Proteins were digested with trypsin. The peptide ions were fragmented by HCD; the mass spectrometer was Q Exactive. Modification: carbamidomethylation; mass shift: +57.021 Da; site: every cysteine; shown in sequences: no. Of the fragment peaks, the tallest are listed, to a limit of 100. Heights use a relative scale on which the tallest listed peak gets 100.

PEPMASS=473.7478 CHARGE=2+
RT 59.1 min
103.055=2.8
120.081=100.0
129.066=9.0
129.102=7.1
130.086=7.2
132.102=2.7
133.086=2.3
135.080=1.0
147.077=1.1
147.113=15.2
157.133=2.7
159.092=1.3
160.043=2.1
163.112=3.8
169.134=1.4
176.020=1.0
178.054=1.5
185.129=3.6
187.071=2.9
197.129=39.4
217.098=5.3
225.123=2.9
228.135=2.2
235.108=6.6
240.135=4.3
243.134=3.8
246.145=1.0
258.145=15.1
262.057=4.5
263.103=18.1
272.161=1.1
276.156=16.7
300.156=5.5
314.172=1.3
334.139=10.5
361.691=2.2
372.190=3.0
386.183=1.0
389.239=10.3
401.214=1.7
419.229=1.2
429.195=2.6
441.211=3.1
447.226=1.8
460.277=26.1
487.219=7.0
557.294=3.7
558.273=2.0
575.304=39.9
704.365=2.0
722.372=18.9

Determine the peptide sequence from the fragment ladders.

Converting the precursor at m/z 473.7478 (2+) to neutral mass gives 945.481 Da.

y ions in order from the C-terminus, measured from water plus a proton (19.018):
y1 147.113: +128.095 = K
y2 276.156: +129.043 = E
y3 389.239: +113.083 = L/I
y4 460.277: +71.038 = A
y5 575.304: +115.027 = D
y6 722.372: +147.068 = F
Step from the last y ion to MH+: 224.12 = an unresolved gap

b series read N-terminus first; origin at a proton (1.007):
b? 225.123: +224.116 = an unresolved gap
b? 372.190: +147.067 = F
b? 487.219: +115.029 = D

Putting the steps together: [224.116 Da]FDALEK. This is not a full sequence. L stands for leucine or isoleucine, which have the same mass.

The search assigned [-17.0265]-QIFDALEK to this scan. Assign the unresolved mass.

Gap 224.116 -> [-17.0265]-QI (224.116)
Calculated mass 945.481 Da; observed 945.481 Da.

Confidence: confident
Identified fragments: 120.081 F immonium | 129.102 y1-H2O | 130.086 y1-NH3 | 147.113 y1 | 157.133 AL-CO internal | 185.129 AL internal | 187.071 DA internal | 197.129 a2 | 225.123 b2 | 235.108 FD-CO internal | 243.134 LE internal | 258.145 y2-H2O | 263.103 FD internal | 276.156 y2 | 300.156 DAL internal | 314.172 ALE internal | 334.139 FDA internal | 361.691 y6^2 | 372.190 b3 | 389.239 y3 | 429.195 DALE internal | 447.226 IFDA internal | 460.277 y4 | 487.219 b4 | 557.294 y5-H2O | 558.273 y5-NH3 | 575.304 y5 | 704.365 y6-H2O | 722.372 y6